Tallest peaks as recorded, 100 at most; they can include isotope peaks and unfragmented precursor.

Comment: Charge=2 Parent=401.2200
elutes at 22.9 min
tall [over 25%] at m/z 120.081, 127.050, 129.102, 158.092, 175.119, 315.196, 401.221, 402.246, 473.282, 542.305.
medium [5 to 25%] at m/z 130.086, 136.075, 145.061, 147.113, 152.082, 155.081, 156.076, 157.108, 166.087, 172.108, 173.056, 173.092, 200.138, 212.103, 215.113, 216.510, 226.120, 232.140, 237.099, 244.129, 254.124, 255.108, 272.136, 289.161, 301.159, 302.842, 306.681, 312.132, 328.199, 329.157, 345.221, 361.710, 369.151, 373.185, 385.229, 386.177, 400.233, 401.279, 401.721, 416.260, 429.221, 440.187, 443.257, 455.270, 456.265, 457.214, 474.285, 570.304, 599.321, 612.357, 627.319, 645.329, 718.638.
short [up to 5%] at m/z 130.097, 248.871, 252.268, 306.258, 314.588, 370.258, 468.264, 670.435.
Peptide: GDRGALGR (prob. 99%)
Error: +0.2 ppm
Share of listed intensity explained: 57%
Measured neutral mass: 800.425 Da
Assignments:
ion	m/z
a2	145.061
y1-H2O	157.108
y1-NH3	158.092
b2	173.056
y1	175.119
y2-NH3	215.113
y2	232.140
internal DR	272.136
a3	301.159
y6-NH3++	306.681
b3-NH3	312.132
y6++	315.196
y3-NH3	328.199
b3	329.157
y3	345.221
b4-NH3	369.151
b4	386.177
precursor++	401.221
precursor++ isotope	401.721
y4	416.260
a5	429.221
b5-NH3	440.187
b5	457.214
y5	473.282
y5 isotope	474.285
a6	542.305
b6	570.304
a7	599.321
y6-NH3	612.357
b7	627.319

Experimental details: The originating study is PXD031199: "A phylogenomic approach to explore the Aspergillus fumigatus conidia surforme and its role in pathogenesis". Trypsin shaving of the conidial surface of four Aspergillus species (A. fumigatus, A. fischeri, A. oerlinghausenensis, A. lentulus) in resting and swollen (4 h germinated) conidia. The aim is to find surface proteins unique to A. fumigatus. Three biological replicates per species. Trypsin shaving of 1e9 conidia for 5 min at 37 C, filtered, acidified, dried; nanoLC (C18, 90 min gradient) on Q Exactive HF, Top15 DDA, positive mode. The sample: material: conidial surface peptides (trypsin shaving); medium: potato dextrose agar. The protease here was trypsin. Measured on Q Exactive HF.